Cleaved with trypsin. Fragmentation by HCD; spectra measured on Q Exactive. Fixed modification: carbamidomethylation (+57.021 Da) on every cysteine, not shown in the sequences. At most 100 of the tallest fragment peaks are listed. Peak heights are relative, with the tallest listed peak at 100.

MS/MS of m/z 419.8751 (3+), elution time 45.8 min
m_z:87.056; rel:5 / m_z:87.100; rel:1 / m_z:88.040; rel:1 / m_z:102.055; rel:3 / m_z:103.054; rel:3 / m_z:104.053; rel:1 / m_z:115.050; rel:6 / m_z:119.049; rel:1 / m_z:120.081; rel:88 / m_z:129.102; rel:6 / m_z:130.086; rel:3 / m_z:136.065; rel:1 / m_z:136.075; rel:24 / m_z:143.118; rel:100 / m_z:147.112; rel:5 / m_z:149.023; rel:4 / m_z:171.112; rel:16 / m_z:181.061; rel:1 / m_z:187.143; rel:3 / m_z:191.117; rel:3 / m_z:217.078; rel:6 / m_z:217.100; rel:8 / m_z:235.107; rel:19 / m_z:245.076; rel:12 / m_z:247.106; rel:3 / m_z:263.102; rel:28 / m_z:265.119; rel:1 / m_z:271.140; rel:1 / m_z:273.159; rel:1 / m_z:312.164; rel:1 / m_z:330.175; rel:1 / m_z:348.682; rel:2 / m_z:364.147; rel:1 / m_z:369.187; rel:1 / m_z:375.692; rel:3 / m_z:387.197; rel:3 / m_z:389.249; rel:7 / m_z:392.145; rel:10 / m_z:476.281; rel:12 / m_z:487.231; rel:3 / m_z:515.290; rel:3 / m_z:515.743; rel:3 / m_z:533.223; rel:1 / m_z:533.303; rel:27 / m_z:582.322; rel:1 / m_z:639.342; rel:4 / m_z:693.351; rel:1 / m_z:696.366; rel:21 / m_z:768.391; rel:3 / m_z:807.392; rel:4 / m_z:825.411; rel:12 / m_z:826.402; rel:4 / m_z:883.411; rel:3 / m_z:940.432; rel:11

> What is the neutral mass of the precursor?
Neutral mass: 1256.603 Da; formula: (m/z − 1.00728) × 3.

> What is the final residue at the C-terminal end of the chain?
It is lysine (K).

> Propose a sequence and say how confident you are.
GLFDEYGSK(+114.04)K (near certain)

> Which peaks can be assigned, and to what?
imm(D) 88.040 | imm(E) 102.055 | imm(F) 120.081 | y1-H2O 129.102 | y1-NH3 130.086 | imm(Y) 136.075 | a2 143.118 | y1 147.112 | b2 171.112 | internal FD-CO 235.107 | internal DE 245.076 | internal FD 263.102 | internal SK(+114.04)-H2O 312.164 | internal SK(+114.04) 330.175 | y5²⁺ 348.682 | internal GSK(+114.04)-H2O 369.187 | internal GSK(+114.04) 387.197 | y2 389.249 | internal FDE 392.145 | y3 476.281 | y4-H2O 515.290 | y4 533.303 | y5 696.366 | y6-H2O 807.392 | y6 825.411 | y7 940.432

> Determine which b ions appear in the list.
b2.

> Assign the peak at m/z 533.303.
mz=533.303; ion=y4; description=the last 4 residues (GSKK), charge 1+

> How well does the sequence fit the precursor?
-0.2 ppm, based on a calculated m/z of 419.8752.